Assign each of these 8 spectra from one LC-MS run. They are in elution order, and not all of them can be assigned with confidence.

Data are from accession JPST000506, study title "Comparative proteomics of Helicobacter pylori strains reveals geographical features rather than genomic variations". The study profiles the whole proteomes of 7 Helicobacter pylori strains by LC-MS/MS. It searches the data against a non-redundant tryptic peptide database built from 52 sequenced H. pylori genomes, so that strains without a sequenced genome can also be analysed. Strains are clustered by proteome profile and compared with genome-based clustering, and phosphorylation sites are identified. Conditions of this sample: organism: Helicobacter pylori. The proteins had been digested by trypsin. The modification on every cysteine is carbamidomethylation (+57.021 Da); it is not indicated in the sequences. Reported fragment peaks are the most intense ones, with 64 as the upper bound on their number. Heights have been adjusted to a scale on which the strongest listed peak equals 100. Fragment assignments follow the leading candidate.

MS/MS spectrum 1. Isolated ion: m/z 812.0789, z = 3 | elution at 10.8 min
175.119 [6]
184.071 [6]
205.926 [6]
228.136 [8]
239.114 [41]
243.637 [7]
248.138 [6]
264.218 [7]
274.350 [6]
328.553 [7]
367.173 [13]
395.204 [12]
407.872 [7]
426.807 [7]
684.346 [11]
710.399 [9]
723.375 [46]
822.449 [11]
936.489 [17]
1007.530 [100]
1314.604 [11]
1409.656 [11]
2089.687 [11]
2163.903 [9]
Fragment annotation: 175.119 [y1 +R], 395.204 [y3 +GY], 723.375 [y6 +NTL], 822.449 [y7 +V], 936.489 [y8 +N], 1007.530 [y9 +A], 239.114 [b2 +TH], 367.173 [b3 +Q], 684.346 [b6 +FGI], 1314.604 [b12], 228.136 [internal-NI]
Likeliest peptide: THQFGIDSLSNNIANVNTLGYR, probability 0.90
Elemental formula: C105H164N32O35

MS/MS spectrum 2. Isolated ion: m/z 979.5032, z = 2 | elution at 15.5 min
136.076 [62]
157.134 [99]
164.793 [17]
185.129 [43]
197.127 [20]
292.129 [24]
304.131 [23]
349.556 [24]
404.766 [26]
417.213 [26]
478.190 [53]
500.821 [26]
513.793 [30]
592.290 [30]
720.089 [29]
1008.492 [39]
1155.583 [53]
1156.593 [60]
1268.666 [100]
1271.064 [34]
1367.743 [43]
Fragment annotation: 1008.492 [y9], 1155.583 [y10 +F], 1268.666 [y11 +L], 1367.743 [y12 +V], 478.190 [b4], 592.290 [y5-NH3], 292.129 [internal-YQ], 136.076 [imm Y], 1156.593 [y10 M+1]
Likeliest peptide: EGYQIVLFGDINHPEVK, probability 0.90
Elemental formula: C90H136N22O27

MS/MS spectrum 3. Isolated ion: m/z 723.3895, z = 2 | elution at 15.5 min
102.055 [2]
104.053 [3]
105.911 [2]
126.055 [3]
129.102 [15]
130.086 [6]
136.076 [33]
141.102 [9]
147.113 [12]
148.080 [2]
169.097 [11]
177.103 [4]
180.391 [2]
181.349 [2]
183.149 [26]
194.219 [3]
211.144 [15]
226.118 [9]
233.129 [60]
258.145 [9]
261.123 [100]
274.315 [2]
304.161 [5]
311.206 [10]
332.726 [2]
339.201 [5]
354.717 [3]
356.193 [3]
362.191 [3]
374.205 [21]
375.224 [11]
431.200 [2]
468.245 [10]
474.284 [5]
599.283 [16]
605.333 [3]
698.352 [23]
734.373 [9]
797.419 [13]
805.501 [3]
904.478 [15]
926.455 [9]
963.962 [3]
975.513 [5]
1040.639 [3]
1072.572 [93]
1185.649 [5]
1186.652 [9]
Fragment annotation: 147.113 [y1 +K], 375.224 [y3 +VE], 474.284 [y4 +V], 605.333 [y5 +M], 734.373 [y6 +E], 904.478 [y8 +GI], 975.513 [y9 +A], 1072.572 [y10 +P], 1185.649 [y11 +I], 261.123 [b2 +YP], 374.205 [b3 +I], 129.102 [y1-H2O], 130.086 [y1-NH3], 258.145 [y2-H2O], 356.193 [b3-H2O], 233.129 [a2], 141.102 [internal-PA-CO], 169.097 [internal-PA], 183.149 [internal-PI-CO], 211.144 [internal-PI], 226.118 [internal-PAG], 339.201 [internal-IPAG], 431.200 [internal-GIEM], 468.245 [internal-PAGIE], 599.283 [internal-PAGIEM], 102.055 [imm E], 104.053 [imm M], 136.076 [imm Y]
Likeliest peptide: YPIPAGIEMVVEK, probability 0.99
Elemental formula: C67H108N14O19S

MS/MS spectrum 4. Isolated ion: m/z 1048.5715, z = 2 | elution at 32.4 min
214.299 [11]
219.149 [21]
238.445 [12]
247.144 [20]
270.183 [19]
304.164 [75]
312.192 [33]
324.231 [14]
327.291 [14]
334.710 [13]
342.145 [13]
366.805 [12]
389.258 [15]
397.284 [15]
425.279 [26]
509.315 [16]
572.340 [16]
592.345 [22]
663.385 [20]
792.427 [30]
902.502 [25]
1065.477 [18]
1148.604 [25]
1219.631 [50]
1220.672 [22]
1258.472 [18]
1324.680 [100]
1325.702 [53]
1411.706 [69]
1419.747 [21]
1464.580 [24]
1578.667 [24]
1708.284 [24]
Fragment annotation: 902.502 [y9], 1324.680 [y14], 1411.706 [y15 +S], 312.192 [b3 +TPL], 425.279 [b4 +L], 572.340 [b5 +F], 397.284 [a4], 324.231 [internal-PLL], 1325.702 [y14 M+1]
Likeliest peptide: TPLLFISPGPGNPSSSGNLLK, probability 0.90
Elemental formula: C95H154N24O29

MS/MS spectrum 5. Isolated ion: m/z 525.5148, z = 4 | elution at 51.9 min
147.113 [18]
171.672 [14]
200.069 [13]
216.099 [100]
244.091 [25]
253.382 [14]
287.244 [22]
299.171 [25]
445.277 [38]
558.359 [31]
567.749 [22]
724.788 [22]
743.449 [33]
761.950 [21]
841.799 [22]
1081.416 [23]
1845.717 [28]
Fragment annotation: 147.113 [y1 +K], 445.277 [y4 +NAL], 558.359 [y5 +I], 743.449 [y7 +NA], 216.099 [b2 +TN], 244.091 [internal-NE], 299.171 [internal-NAI]
Likeliest peptide: TNLNENDANEIQNAINALK, probability 0.90
Elemental formula: C86H143N27O34

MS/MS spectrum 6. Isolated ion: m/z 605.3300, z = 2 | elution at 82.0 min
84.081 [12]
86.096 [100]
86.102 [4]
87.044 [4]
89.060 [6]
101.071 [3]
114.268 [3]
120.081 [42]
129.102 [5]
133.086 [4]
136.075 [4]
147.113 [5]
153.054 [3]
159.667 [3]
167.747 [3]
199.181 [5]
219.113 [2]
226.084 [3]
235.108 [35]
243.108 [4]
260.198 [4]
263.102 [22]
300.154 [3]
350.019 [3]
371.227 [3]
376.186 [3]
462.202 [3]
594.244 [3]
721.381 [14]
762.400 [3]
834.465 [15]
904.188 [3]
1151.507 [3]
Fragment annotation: 147.113 [y1 +K], 260.198 [y2 +I], 721.381 [y6], 834.465 [y7 +I], 263.102 [b2 +DF], 376.186 [b3 +I], 129.102 [y1-H2O], 371.227 [y3-NH3], 235.108 [a2], 219.113 [internal-AF], 300.154 [internal-IDA], 462.202 [internal-DAFQ], 84.081 [imm K-NH3], 86.096 [imm L/I], 101.071 [imm Q], 120.081 [imm F]
Likeliest peptide: DFIIDAFQIK, probability 0.70; DFIIDAFQLK, probability 0.30
Leucine and isoleucine cannot be told apart here.

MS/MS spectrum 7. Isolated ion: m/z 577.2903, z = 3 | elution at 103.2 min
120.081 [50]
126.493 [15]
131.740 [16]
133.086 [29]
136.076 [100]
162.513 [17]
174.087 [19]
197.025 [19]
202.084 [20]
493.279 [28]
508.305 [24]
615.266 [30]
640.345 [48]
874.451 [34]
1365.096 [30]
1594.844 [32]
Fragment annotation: 493.279 [y4], 640.345 [y5 +F], 874.451 [y7 +AY], 202.084 [b2 +NS], 615.266 [b6], 174.087 [a2], 120.081 [imm F], 136.076 [imm Y]
Likeliest peptide: NSLADNIQAYFFQAK, probability 0.90
Elemental formula: C79H116N20O24

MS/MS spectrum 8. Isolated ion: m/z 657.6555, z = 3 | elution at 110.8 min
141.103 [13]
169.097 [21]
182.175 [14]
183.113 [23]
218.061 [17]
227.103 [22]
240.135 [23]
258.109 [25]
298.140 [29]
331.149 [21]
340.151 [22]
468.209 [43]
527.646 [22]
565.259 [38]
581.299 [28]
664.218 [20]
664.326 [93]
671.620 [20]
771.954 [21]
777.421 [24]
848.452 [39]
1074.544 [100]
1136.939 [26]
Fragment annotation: 565.259 [y4], 664.326 [y5 +V], 777.421 [y6 +L], 848.452 [y7 +A], 1074.544 [y9 +PE], 340.151 [b3 +[-17.0265]-QVE], 468.209 [b4 +Q], 581.299 [b5 +I], 183.113 [a2], 218.061 [internal-CG], 227.103 [internal-PE], 258.109 [internal-EQ], 298.140 [internal-PEA], 331.149 [internal-ICG]
Likeliest peptide: [-17.0265]-QVEQICGVPEALVCVMR, probability 0.99
Elemental formula: C83H139N23O26S3